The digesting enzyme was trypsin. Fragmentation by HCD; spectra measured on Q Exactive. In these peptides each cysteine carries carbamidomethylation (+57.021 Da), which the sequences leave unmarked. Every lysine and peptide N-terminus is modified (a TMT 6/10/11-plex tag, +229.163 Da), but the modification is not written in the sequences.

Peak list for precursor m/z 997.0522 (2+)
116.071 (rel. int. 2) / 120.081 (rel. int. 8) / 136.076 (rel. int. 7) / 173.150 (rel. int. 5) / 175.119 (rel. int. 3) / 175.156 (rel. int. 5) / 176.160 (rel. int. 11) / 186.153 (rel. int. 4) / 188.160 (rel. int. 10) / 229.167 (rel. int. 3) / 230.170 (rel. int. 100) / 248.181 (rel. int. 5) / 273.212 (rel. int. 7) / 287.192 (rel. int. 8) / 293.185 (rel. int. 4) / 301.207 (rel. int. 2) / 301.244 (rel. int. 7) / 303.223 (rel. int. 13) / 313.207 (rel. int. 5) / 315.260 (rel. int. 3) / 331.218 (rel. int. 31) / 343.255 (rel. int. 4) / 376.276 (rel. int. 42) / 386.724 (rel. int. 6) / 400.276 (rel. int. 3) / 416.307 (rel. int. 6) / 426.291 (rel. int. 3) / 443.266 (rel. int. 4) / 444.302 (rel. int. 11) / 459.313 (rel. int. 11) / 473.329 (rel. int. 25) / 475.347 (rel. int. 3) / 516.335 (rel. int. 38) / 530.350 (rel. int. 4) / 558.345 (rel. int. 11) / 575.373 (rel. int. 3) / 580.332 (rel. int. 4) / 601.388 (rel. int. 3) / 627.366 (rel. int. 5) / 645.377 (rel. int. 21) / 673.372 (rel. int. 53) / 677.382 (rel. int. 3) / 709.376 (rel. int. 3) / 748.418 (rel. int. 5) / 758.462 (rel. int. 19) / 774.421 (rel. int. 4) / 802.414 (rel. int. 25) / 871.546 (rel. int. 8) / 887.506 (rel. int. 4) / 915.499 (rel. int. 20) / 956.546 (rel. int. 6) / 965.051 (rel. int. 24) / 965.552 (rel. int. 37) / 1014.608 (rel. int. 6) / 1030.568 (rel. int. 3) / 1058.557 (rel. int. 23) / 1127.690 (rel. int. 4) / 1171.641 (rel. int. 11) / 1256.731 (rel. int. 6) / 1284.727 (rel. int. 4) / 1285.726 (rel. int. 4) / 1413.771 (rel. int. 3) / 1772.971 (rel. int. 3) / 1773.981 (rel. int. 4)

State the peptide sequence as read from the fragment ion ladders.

With m/z 997.0522 and charge 2+, the precursor has a neutral mass of 1992.090 Da.

y series (read from the C-terminus; start 19.018, water plus a proton):
y1 376.276: +357.258 = K(+229.16)
y3 580.332: +204.056 = a gap, perhaps G + M(+15.99)
y4 709.376: +129.044 = E
Between the last y ion and the whole peptide (MH+): 1283.72 = an unassigned stretch

b-ion series, N-terminus onward, starting at 1.007 (a proton):
b1 331.218: +330.211 = T with the terminal +229.16
b2 444.302: +113.084 = L/I
b3 558.345: +114.043 = N
b4 673.372: +115.027 = D
b5 802.414: +129.042 = E
b6 915.499: +113.085 = L/I
b7 1058.557: +143.058 = E(+14.02)
b8 1171.641: +113.084 = L/I
b9 1284.727: +113.086 = L/I
b10 1413.771: +129.044 = E
From the last b ion to the whole peptide (MH+, less water): 561.32 = an unassigned stretch

Combined: TLNDELE[Methyl]LLE[gap 204.056]K. These steps give only the mass of each gap. L = Leu or Ile.

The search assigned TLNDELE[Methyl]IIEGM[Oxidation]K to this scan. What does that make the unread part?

The gap of 204.056 is GM[Oxidation], calculated 204.057.
Peptide mass: 1992.085 Da (calculated).

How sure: probable, 90%
Explained peaks: 230.170 whole tag | 303.223 a_1+ | 331.218 b_1+ | 376.276 y_1+ | 416.307 a_2+ | 426.291 b_2-H2O+ | 444.302 b_2+ | 459.313 y_2-CH4SO+ | 516.335 y_3-CH4SO+ | 530.350 a_3+ | 558.345 b_3+ | 580.332 y_3+ | 645.377 a_4+ | 673.372 b_4+ | 709.376 y_4+ | 758.462 y_5-CH4SO+ | 774.421 a_5+ | 802.414 b_5+ | 871.546 y_6-CH4SO+ | 887.506 a_6+ | 915.499 b_6+ | 965.051 parent-CH4SO++ | 965.552 parent-CH4SO++ isotope | 1014.608 y_7-CH4SO+ | 1030.568 a_7+ | 1058.557 b_7+ | 1127.690 y_8-CH4SO+ | 1171.641 b_8+ | 1256.731 a_9+ | 1284.727 b_9+ | 1285.726 b_9+ isotope | 1413.771 b_10+